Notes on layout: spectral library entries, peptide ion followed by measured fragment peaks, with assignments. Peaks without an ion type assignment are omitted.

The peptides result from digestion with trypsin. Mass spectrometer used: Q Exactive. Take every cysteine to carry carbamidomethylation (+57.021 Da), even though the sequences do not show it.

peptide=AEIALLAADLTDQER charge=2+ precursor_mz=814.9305
- 102.056=48 (E immonium)
- 157.134=127 (internal IA-CO)
- 158.093=54 (y(1)-NH3+)
- 173.093=169 (a(2)+)
- 175.120=274 (y(1)+)
- 185.129=322 (internal IA)
- 201.088=564 (b(2)+)
- 256.167=103 (internal LAA)
- 258.109=52 (internal QE)
- 286.177=60 (a(3)+)
- 298.213=186 (internal IAL)
- 314.172=617 (b(3)+)
- 357.214=79 (a(4)+)
- 369.251=99 (internal ALLA)
- 371.194=46 (internal LAAD)
- 385.209=513 (b(4)+)
- 432.222=453 (y(3)+)
- 470.299=92 (a(5)+)
- 498.295=186 (b(5)+)
- 547.247=71 (y(4)+)
- 648.295=132 (y(5)+)
- 761.382=535 (y(6)+)
- 876.406=298 (y(7)+)
- 947.445=572 (y(8)+)
- 1018.484=999 (y(9)+)
- 1131.564=782 (y(10)+)
- 1244.647=143 (y(11)+)
- 1315.684=173 (y(12)+)
Probability: 99%